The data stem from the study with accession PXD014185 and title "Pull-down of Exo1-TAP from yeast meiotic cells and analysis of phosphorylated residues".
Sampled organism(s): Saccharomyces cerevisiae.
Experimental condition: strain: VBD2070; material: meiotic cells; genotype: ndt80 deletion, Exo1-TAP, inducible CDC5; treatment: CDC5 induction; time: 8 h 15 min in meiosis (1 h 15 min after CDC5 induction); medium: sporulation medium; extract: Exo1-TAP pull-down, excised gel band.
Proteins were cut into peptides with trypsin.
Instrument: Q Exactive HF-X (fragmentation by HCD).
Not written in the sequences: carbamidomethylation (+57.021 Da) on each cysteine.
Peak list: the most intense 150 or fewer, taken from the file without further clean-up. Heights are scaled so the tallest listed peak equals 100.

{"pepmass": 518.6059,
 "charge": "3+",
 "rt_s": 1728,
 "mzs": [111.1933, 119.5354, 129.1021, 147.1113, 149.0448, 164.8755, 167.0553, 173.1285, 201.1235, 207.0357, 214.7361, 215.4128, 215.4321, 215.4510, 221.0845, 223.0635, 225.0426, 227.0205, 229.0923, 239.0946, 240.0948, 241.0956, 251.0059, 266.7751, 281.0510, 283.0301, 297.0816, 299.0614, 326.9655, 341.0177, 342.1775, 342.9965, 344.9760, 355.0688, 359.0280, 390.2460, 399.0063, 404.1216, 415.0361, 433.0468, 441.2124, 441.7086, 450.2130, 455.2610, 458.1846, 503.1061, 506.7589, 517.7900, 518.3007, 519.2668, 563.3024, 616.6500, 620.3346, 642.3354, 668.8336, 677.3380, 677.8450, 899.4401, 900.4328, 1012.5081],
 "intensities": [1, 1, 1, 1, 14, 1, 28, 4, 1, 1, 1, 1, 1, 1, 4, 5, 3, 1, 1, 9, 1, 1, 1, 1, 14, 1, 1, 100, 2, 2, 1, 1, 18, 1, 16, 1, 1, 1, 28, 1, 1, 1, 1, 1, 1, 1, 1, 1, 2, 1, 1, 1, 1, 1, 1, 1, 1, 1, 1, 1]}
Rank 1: SINNLIQEHDSRK 0.60
Precursor neutral mass: 1552.796 Da
What each peak is:
173.1285,a2
677.3380,y11(2+)
201.1235,b2
668.8336,y11-NH3(2+)
506.7589,y8(2+)
390.2460,y3
1012.5081,y8
441.2124,y7-H2O(2+)
642.3354,y5
147.1113,y1
129.1021,y1-H2O
563.3024,y9(2+)
677.8450,y11(2+) isotope
899.4401,y7
450.2130,y7(2+)
441.7086,y7-NH3(2+)
620.3346,y10(2+)